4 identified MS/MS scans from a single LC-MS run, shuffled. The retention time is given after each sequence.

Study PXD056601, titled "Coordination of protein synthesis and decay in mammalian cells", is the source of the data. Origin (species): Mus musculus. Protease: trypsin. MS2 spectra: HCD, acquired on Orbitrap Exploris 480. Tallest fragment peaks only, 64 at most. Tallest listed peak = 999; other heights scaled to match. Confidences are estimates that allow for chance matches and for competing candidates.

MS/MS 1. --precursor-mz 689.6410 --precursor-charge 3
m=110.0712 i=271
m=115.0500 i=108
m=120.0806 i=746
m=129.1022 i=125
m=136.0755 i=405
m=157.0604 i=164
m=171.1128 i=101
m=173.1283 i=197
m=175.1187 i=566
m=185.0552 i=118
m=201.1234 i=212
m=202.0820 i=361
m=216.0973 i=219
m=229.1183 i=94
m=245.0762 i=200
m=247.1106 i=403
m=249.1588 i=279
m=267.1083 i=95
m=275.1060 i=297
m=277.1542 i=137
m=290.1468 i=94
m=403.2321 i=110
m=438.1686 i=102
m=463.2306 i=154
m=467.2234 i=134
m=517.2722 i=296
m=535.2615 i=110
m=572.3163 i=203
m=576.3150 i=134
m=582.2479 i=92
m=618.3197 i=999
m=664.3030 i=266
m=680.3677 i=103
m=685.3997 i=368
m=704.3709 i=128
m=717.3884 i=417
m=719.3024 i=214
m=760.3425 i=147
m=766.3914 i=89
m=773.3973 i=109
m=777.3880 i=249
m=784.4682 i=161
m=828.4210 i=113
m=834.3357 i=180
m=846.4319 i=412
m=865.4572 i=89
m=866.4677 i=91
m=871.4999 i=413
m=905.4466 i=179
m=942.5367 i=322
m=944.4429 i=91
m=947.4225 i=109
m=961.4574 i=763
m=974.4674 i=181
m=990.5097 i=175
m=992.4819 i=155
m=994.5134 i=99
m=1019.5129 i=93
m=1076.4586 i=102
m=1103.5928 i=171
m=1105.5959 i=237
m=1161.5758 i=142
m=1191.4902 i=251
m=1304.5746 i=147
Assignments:
175.1187 → y1
467.2234 → y3
582.2479 → y4
719.3024 → y5
834.3357 → y6
947.4225 → y7
1076.4586 → y8
1191.4902 → y9
1304.5746 → y10
760.3425 → y12++
171.1128 → b2
110.0712 → H immonium
120.0806 → F immonium
136.0755 → Y immonium
Possible sequences:
#1 LGFTESQIDEIDHDYER, probability 90%
Looks chimeric with: SNPVHEIQSLDEVTNLDR (3+), giving b2 202.0820, y2 290.1468, y3 403.2321, y4 517.2722, b5 535.2615, y5 618.3197, b6 664.3030, y6 717.3884, b7 777.3880, y7 846.4319, b8 905.4466, y8 961.4574, b9 992.4819, y10 1161.5758
Eluted at 99.1 min

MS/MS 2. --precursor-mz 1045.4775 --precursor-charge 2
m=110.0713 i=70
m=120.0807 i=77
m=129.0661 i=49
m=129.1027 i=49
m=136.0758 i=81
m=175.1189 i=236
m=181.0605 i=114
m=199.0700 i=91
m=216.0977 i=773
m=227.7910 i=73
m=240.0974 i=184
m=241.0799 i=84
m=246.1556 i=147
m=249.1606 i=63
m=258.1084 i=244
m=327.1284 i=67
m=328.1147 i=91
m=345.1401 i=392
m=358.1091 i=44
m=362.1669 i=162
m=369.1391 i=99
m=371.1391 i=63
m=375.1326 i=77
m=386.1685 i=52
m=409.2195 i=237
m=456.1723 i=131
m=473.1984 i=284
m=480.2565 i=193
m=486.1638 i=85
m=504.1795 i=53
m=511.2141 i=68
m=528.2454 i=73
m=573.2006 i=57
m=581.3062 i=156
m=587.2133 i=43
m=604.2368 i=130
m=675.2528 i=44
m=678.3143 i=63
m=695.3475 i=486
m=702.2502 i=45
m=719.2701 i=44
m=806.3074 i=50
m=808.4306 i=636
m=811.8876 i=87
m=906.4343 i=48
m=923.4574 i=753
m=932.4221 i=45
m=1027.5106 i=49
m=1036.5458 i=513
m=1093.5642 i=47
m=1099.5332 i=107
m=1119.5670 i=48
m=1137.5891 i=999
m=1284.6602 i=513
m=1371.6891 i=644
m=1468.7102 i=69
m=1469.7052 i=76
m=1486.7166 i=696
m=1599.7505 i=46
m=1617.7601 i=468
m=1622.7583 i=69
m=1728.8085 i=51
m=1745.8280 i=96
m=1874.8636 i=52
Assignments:
175.1189 → y1
246.1556 → y2
409.2195 → y3
480.2565 → y4
581.3062 → y5
695.3475 → y6
808.4306 → y7
923.4574 → y8
1036.5458 → y9
1137.5891 → y10
1284.6602 → y11
1371.6891 → y12
1486.7166 → y13
1617.7601 → y14
1745.8280 → y15
1874.8636 → y16
216.0977 → b2
345.1401 → b3
473.1984 → b4
604.2368 → b5
719.2701 → b6
678.3143 → y6-NH3
906.4343 → y8-NH3
1468.7102 → y13-H2O
1599.7505 → y14-H2O
199.0700 → b2-NH3
327.1284 → b3-H2O
328.1147 → b3-NH3
456.1723 → b4-NH3
587.2133 → b5-NH3
240.0974 → internal-QE-H2O
258.1084 → internal-QE
375.1326 → internal-QMD
386.1685 → internal-QEQ
504.1795 → internal-EQMD
120.0807 → F immonium
136.0758 → Y immonium
1469.7052 → y13-H2O isotope
Possible sequences:
#1 SQEQMDSFTLDINTAYAR, probability 99%
Eluted at 109.9 min

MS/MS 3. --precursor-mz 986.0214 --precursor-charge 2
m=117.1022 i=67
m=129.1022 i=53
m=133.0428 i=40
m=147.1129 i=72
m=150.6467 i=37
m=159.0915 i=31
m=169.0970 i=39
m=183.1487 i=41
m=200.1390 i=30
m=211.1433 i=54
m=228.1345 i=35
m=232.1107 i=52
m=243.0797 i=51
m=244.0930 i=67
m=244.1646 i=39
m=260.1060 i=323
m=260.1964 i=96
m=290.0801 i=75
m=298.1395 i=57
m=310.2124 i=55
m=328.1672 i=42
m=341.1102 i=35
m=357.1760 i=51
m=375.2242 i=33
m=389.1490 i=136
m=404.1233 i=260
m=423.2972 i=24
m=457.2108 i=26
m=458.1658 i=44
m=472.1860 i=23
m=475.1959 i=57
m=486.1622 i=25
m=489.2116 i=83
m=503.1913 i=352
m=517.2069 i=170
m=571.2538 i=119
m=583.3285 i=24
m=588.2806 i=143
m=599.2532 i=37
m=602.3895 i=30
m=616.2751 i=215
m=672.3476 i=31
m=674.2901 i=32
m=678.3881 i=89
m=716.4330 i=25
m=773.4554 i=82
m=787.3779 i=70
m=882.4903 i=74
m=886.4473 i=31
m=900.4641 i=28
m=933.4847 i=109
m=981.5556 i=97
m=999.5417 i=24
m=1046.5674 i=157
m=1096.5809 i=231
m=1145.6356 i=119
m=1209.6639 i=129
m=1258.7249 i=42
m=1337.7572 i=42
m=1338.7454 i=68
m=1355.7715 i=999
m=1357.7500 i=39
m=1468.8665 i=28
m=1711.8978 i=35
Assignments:
147.1129 → y1
260.1964 → y2
375.2242 → y3
602.3895 → y5
716.4330 → y6
773.4554 → y7
933.4847 → y8
1046.5674 → y9
1145.6356 → y10
1258.7249 → y11
1355.7715 → y12
678.3881 → y12++
1468.8665 → y13
260.1060 → b2
389.1490 → b3
503.1913 → b4
616.2751 → b5
129.1022 → y1-H2O
1337.7572 → y12-H2O
1338.7454 → y12-NH3
486.1622 → b4-NH3
599.2532 → b5-NH3
232.1107 → a2
475.1959 → a4
588.2806 → a5
183.1487 → internal-IP-CO
200.1390 → internal-NI-CO
211.1433 → internal-IP
228.1345 → internal-NI
244.0930 → internal-EN
290.0801 → internal-C(+57.02)E
310.2124 → internal-PIV
357.1760 → internal-ENI
404.1233 → internal-C(+57.02)EN
423.2972 → internal-IPIV
517.2069 → internal-C(+57.02)ENI
583.3285 → internal-PIVLC(+57.02)
133.0428 → C(cam) immonium
Possible sequences:
#1 VC(+57.02)ENIPIVLC(+57.02)GNKVDIK, probability 99%
Eluted at 100.8 min

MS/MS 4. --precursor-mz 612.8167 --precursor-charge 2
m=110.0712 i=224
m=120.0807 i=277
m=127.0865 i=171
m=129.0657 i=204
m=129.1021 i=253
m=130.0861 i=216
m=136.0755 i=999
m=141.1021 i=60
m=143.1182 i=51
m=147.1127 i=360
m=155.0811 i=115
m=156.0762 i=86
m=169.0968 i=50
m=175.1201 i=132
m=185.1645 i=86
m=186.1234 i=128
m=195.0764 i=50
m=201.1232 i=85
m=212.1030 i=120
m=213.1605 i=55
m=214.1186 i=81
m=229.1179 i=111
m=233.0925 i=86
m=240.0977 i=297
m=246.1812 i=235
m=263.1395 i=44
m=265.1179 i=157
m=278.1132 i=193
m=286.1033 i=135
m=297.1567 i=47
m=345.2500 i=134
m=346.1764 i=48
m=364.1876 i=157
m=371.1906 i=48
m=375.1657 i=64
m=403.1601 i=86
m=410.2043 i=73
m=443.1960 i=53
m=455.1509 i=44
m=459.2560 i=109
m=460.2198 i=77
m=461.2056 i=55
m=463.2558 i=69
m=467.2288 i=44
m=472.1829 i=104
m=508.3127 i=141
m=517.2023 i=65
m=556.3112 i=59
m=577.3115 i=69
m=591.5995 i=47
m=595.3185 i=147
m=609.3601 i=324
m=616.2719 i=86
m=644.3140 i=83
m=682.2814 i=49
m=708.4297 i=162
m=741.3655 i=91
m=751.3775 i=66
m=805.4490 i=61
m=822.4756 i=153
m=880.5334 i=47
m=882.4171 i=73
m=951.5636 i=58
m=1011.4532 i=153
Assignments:
147.1127 → y1
246.1812 → y2
345.2500 → y3
508.3127 → y4
609.3601 → y5
708.4297 → y6
822.4756 → y7
240.0977 → b2
403.1601 → b3
517.2023 → b4
616.2719 → b5
129.1021 → y1-H2O
130.0861 → y1-NH3
805.4490 → y7-NH3
212.1030 → a2
375.1657 → a3
186.1234 → internal-NV-CO
201.1232 → internal-VT
214.1186 → internal-NV
263.1395 → internal-YV
265.1179 → internal-TY
278.1132 → internal-YN
346.1764 → internal-VTY-H2O
364.1876 → internal-VTY
463.2558 → internal-VTYV
136.0755 → Y immonium
Possible sequences:
#1 (-17.03)-QQYNVTYVVK, probability 99%
Eluted at 92.1 min